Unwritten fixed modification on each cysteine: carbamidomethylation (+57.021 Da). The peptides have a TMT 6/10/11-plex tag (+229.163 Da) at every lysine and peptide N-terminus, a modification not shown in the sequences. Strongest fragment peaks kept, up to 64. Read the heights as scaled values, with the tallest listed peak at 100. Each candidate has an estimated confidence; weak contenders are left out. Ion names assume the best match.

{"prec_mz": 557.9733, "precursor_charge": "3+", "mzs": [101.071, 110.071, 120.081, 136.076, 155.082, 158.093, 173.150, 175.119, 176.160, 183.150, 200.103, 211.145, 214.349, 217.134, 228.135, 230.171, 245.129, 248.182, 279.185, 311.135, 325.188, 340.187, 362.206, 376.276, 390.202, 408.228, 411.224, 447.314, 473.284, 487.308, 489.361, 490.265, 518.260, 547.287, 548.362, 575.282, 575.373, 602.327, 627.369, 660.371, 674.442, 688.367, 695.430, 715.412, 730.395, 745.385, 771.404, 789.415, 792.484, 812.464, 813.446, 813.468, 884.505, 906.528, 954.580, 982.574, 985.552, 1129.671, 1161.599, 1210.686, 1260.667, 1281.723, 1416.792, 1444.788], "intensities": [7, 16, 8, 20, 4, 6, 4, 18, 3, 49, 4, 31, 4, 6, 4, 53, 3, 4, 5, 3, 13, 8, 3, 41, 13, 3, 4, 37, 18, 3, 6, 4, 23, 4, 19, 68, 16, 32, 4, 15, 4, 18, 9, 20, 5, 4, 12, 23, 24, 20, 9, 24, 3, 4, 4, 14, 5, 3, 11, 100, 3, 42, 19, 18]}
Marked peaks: 175.119 = y1 | 473.284 = y4 | 602.327 = y5 | 715.412 = y6 | 812.464 = y7 | 390.202 = b1 | 518.260 = b2 | 575.282 = b3 | 688.367 = b4 | 789.415 = b5 | 158.093 = y1-NH3 | 771.404 = b5-H2O | 362.206 = a1 | 490.265 = a2 | 547.287 = a3 | 660.371 = a4 | 340.187 = internal PIE | 411.224 = internal APIE | 101.071 = imm Q | 230.171 = tag ion
Call: CQGITAPIEAQVR
Certainty: 99%
Modified residues: only the fixed ones; Theoretical neutral mass: 1670.8977 Da; Precursor error: +0.2 ppm; Intensity explained: 37%; Backbone bonds with an ion: 10 of 12; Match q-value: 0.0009; Protein: RNA-binding protein 5 (RBM5, P52756); Residues: 766-778

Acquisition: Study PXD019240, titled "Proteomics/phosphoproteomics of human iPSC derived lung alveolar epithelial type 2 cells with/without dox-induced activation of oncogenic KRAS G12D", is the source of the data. Sample species: Homo sapiens. Sample details: strain: iPSC line with NKX2-1 GFP and SFTPC tdTomato reporters; material: iPSC-derived alveolar epithelial type 2 cells; genotype: doxycycline-inducible KRAS G12D in AAVS1; extract: whole proteome; tmt mix: doxycycline vs vehicle. The protease used was trypsin. Acquired on Q Exactive HF-X. Fragment peaks have been charge-reduced to 1+ wherever their charge could be determined.